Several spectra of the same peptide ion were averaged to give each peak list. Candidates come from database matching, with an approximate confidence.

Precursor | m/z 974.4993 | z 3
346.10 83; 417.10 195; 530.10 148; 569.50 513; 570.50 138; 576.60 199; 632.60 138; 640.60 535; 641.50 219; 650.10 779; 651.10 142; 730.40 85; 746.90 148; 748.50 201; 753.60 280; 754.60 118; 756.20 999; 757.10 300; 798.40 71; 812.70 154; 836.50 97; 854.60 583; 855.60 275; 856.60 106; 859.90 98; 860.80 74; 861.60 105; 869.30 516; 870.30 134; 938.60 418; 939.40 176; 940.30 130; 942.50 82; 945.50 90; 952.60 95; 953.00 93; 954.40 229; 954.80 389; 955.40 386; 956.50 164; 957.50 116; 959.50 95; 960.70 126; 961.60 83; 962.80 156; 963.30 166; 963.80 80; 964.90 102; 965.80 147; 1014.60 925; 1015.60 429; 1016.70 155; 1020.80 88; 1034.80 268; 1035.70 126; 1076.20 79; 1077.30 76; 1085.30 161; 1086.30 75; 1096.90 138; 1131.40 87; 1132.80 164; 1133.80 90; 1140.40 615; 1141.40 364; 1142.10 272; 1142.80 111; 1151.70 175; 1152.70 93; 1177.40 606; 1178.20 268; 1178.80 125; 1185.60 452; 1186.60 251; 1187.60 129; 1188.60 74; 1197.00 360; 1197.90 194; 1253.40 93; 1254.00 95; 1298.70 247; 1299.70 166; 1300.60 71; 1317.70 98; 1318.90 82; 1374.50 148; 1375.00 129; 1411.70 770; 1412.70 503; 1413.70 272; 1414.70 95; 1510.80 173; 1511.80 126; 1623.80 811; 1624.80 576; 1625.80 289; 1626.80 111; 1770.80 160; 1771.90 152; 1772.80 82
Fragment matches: 569.50: y5, 640.60: y6, 753.60: y7, 854.60: y8, 1014.60: y9, 1151.70: y10, 576.60: y10++, 1510.80: y13, 756.20: y13++, 869.30: y15++, 1096.90: y19++, 1140.40: y20++, 1197.00: y21++, 798.40: y21+++, 1253.40: y22++, 346.10: b3, 417.10: b4, 530.10: b5, 730.40: b7, 1185.60: b11, 1411.70: b13, 1770.80: b16, 954.80: b17++, 1034.80: b18++, 1085.30: b19++, 1177.40: b21++, 1317.70: b24++, 1374.50: b25++, 955.40: b9-H2O, 1076.20: b19-H2O++, 1132.80: b20-H2O++, 650.10: b12++ or y11++, 812.70: y14++ or b15++, 945.50: b17-H2O++ or a9, 1298.70: y11 or b12, 1623.80: b15 or y14, 570.50: y5 isotope, 641.50: y6 isotope, 754.60: y7 isotope, 855.60: y8 isotope, 1015.60: y9 isotope, 1152.70: y10 isotope, 1186.60: b11 isotope, 1412.70: b13 isotope, 1511.80: y13 isotope, 1771.90: b16 isotope
Plausible peptides: {"C[Pyro-carbamidomethyl]MAALISSRPDLLPDFHC[Carbamidomethyl]TLAPALIR": "firm"}
Source protein: Cullin-associated NEDD8-dissociated protein 2 (Cand2, Q9R0L4) | Taxon: Rattus norvegicus | Order taken from the database: C1-A3, S8-D11, P14-F16, P22-L24

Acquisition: Sample origin: Rattus norvegicus. Fragmentation used: CID. Expect fragment mass errors of up to 0.5 m/z.